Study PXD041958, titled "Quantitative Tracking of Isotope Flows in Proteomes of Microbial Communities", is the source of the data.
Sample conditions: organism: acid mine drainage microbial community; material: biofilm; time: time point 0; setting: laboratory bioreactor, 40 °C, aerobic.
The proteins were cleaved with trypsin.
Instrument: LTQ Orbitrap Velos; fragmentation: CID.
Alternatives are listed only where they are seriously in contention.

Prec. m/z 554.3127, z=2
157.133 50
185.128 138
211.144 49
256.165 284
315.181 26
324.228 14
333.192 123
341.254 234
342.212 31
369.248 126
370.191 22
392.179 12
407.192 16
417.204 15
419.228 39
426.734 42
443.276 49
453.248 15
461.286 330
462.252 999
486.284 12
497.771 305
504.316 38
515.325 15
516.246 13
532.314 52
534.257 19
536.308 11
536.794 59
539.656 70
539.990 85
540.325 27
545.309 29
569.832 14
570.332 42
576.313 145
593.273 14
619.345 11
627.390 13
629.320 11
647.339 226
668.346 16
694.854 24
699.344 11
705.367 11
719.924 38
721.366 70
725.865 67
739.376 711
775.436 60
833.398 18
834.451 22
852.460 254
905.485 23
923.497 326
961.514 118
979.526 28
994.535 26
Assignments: 333.192 y(2), 461.286 y(3), 576.313 y(4), 739.376 y(5), 370.191 y(5)²⁺, 852.460 y(6), 426.734 y(6)²⁺, 923.497 y(7), 462.252 y(7)²⁺, 994.535 y(8), 497.771 y(8)²⁺, 185.128 b(2), 256.165 b(3), 369.248 b(4), 532.314 b(5), 647.339 b(6), 775.436 b(7), 961.514 b(8), 315.181 y(2)-H2O, 443.276 y(3)-H2O, 721.366 y(5)-H2O, 834.451 y(6)-H2O, 905.485 y(7)-H2O, 453.248 y(7)-H2O²⁺, 157.133 a(2), 341.254 a(4), 504.316 a(5), 619.345 a(6), 545.309 parent-H2O²⁺, 392.179 internal-IYD, 407.192 internal-YDK, 419.228 internal-AAIY, 593.273 internal-YDKW
Candidate peptides: {"LAAIYDKWK": 0.99}
Modifications: none; Theoretical neutral mass: 1106.6124 Da; Mass error: -1.4 ppm; Explained intensity: 87%; Bond coverage: 8 of 8; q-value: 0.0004; Measured neutral mass: 1106.611 Da; Order taken from the database: none